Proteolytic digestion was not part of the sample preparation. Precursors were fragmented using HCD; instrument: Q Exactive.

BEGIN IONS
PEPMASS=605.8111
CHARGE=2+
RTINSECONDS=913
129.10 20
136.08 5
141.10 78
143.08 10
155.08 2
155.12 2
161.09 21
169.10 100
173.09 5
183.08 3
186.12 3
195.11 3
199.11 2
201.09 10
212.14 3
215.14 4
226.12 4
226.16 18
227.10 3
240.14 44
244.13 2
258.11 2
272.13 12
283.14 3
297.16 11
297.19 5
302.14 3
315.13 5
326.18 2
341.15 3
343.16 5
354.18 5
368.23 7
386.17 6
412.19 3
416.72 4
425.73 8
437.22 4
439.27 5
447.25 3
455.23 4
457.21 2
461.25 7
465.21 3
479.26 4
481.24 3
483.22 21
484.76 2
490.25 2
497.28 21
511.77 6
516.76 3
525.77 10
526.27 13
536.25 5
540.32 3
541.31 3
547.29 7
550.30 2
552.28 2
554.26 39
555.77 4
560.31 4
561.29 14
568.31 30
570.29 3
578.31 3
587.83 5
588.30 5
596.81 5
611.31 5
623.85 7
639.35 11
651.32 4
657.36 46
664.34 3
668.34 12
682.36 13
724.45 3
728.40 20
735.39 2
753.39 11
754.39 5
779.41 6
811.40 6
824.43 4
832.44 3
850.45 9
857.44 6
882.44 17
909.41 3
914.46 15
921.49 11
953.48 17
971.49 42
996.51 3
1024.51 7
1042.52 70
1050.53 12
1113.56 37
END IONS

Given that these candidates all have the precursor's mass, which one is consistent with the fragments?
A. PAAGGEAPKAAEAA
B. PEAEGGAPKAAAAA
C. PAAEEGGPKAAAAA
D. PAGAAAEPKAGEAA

Option A, PAAGGEAPKAAEAA.

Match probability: 99%
Fragment ions: 141.10 a2 | 143.08 y2-H2O | 161.09 y2 | 169.10 b2 | 173.09 int. EA-CO | 183.08 int. EA-H2O | 201.09 int. EA | 212.14 a3 | 226.16 int. PK | 240.14 b3 | 258.11 int. GEA | 272.13 y3-H2O | 297.16 b4 | 297.19 int. APK | 315.13 int. AGGE | 326.18 a5 | 343.16 y4-H2O | 354.18 b5 | 368.23 int. APKA | 416.72 b10-H2O++ | 425.73 b10++ | 455.23 a6 | 461.25 b11++ | 465.21 b6-H2O | 483.22 b6 | 497.28 int. PKAAE | 516.76 b12-H2O++ | 525.77 b12++ | 526.27 a7 | 536.25 b7-H2O | 552.28 b13-H2O++ | 554.26 b7 | 560.31 y6 | 561.29 b13++ | 568.31 int. PKAAEA | 596.81 prec-H2O++ | 639.35 y7-H2O | 651.32 b8 | 657.36 y7 | 728.40 y8 | 779.41 b9 | 832.44 b10-H2O | 850.45 b10 | 857.44 y9 | 914.46 y10 | 921.49 b11 | 953.48 y11-H2O | 971.49 y11 | 1024.51 y12-H2O | 1042.52 y12 | 1050.53 b12 | 1113.56 y13